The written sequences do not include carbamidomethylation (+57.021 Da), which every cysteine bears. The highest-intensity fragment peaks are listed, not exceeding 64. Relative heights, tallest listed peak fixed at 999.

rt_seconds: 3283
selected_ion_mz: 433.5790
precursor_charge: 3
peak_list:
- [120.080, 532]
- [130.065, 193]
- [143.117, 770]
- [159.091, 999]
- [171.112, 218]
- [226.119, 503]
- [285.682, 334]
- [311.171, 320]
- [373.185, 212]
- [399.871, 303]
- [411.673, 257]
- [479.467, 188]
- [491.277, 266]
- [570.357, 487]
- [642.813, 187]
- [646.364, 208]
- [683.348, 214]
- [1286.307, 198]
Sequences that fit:
- AVFPQWPVNLK | 90%
Mods: none | Formula: C64H95N15O14 | Theoretical neutral mass: 1297.7183 Da | Matched intensity: 73% | Cleavages seen: 3 of 10 | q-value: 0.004 | Source protein: Cyclin-dependent kinase 2 (cdk-2, O61847) | Location: 281-291 | Protein's organism: Caenorhabditis elegans
Assignments: 120.080 (immonium F), 143.117 (a2), 159.091 (immonium W), 171.112 (b2), 226.119 (internal-PQ), 285.682 (y5++), 311.171 (internal-PVN), 373.185 (internal-FPQ), 491.277 (y8++), 570.357 (y5)

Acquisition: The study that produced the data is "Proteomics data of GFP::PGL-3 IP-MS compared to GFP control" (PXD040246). The sample under study is from Caenorhabditis elegans. Sample details: material: embryos; treatment: heat stress (26 °C); extract: GFP-Trap immunoprecipitation. The digestion used trypsin. Acquisition details: instrument Orbitrap Exploris 480, fragmentation HCD.